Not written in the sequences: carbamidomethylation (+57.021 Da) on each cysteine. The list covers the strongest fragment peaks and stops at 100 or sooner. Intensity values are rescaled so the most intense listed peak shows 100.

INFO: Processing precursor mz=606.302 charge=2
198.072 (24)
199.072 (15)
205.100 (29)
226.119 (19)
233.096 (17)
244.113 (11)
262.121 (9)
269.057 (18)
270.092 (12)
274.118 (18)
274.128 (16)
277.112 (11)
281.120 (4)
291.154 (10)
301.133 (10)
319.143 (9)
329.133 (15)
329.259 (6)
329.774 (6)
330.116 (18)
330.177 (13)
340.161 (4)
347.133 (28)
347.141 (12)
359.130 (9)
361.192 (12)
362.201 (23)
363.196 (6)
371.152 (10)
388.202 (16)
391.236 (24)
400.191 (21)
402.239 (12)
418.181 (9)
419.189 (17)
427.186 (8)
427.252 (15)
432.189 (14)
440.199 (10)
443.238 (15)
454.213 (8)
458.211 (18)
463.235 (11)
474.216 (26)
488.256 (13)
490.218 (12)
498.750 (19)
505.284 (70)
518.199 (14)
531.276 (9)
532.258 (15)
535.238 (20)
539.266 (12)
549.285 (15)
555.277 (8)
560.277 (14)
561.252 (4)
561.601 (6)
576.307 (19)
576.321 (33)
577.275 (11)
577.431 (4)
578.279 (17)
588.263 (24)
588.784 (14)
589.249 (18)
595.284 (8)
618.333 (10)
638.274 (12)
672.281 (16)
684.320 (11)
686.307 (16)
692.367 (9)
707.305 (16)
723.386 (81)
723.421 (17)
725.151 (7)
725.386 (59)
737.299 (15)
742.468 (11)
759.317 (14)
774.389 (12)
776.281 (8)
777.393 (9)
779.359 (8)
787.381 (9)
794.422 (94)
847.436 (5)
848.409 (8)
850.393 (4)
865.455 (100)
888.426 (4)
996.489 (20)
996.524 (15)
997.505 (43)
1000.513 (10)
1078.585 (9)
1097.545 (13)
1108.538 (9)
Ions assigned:
391.236,y3 +MLK
505.284,y4 +N
576.321,y5 +A
723.386,y6 +F
362.201,y6(2+)
794.422,y7 +A
865.455,y8 +A
996.489,y9 +M
498.750,y9(2+)
1097.545,y10 +T
549.285,y10(2+)
347.141,b3 +NTM
418.181,b4 +A
707.305,b7 +AFA
488.256,y4-NH3
777.393,y7-NH3
199.072,b2-NH3
329.133,b3-H2O
330.116,b3-NH3
319.143,a3
Best match: NTMAAFANMLK, firm, 99%
Elemental formula: C52H86N14O15S2
Share of listed intensity explained: 36%
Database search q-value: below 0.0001
Species: Brucella abortus
Measured neutral mass: 1210.589 Da
Stretches of unproven order: M9-K11

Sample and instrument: Species: Brucella abortus. Conditions of this sample: material: cell lysate; extract: Strep-tag affinity pull-down of MpcA (MagStrep XT beads). Digestion of the proteins employed trypsin. The instrument used was timsTOF Pro.